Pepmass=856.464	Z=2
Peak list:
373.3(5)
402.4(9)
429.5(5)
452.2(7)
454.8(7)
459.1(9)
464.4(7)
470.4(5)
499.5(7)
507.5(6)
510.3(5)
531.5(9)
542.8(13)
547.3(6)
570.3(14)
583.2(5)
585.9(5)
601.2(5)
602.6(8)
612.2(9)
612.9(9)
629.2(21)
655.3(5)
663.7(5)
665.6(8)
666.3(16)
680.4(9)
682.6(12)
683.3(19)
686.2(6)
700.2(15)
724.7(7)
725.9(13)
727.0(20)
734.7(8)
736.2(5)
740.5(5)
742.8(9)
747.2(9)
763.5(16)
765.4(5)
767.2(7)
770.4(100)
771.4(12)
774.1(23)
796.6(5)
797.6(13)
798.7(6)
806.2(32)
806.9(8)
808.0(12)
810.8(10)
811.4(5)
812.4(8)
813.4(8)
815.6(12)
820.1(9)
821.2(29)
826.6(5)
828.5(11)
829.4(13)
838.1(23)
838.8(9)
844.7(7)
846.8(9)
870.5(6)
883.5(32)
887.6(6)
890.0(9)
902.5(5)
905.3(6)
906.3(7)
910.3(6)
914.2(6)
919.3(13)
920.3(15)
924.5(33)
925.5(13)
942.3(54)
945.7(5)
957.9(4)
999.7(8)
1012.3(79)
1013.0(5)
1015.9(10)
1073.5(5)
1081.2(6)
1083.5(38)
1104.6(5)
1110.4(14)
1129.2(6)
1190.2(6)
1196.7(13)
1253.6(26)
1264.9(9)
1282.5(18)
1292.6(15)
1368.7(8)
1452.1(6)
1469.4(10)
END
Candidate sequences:
#1 NQDTGLAELPATVAALK, 99%
Modifications: none; Molecular formula: C74H126N20O26; Calculated monoisotopic mass: 1710.9152 Da; Backbone bonds with an ion: 8 of 16; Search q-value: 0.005; Measured neutral mass: 1710.913 Da
Fragment annotation: {"y4": 402.4, "b4": 459.1, "a6": 601.2, "b6-NH3": 612.2, "b6": 629.2, "y7-H2O": 655.3, "b7-NH3": 683.3, "b7": 700.2, "y8": 770.4, "y8 13C": 771.4, "b8-H2O": 811.4, "b8": 829.4, "y9": 883.5, "b9": 942.3, "y10": 1012.3, "y11": 1083.5, "b11": 1110.4, "y12": 1196.7, "y13": 1253.6, "b13-H2O": 1292.6}

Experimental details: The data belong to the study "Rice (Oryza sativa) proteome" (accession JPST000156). The sample material stems from Oryza sativa. The proteins were cleaved with trypsin. For these measurements the instrument was LTQ Orbitrap. Fragment m/z values are accurate only to about 0.5.